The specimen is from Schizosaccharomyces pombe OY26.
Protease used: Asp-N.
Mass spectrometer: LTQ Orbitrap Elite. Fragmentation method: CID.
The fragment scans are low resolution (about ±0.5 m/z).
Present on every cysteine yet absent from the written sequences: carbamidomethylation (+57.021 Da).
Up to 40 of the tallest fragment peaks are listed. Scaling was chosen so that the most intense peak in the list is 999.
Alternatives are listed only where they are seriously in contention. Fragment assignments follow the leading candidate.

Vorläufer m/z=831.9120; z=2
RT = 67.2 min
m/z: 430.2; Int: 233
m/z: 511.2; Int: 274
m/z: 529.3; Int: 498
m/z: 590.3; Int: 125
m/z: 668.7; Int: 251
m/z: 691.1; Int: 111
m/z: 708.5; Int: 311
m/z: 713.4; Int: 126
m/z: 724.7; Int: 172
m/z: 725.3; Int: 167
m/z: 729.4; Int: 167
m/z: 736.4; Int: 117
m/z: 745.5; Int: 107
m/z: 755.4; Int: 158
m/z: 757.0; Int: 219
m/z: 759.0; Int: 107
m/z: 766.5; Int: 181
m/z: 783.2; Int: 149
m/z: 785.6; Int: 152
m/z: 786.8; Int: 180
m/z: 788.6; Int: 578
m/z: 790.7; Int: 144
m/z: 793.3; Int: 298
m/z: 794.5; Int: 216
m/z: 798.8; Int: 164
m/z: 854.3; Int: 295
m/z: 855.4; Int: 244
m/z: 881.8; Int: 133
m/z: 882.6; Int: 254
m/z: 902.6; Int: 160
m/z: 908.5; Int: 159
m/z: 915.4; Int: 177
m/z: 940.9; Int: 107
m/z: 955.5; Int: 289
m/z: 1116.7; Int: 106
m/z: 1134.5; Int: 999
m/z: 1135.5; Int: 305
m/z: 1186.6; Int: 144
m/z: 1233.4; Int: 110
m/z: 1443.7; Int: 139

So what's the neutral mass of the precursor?
Neutral mass = 2 × (m/z − 1.00728) = 1661.809 Da.

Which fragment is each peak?
b(4) = 430.2, b(5)-H2O = 511.2, b(5) = 529.3, y(9) = 708.5, y(16)++ = 725.3, b(7) = 755.4, b(8) = 854.3, y(11) = 908.5, b(9) = 955.5, y(13) = 1134.5, y(13) M+1 = 1135.5, b(12) = 1186.6, y(14) = 1233.4, b(15) = 1443.7

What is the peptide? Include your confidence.
DVSKVPEVTGSSSGISGG
Certainty: 99%
Could also be: none

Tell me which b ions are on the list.
b4, b5, b7, b8, b9, b12 and b15.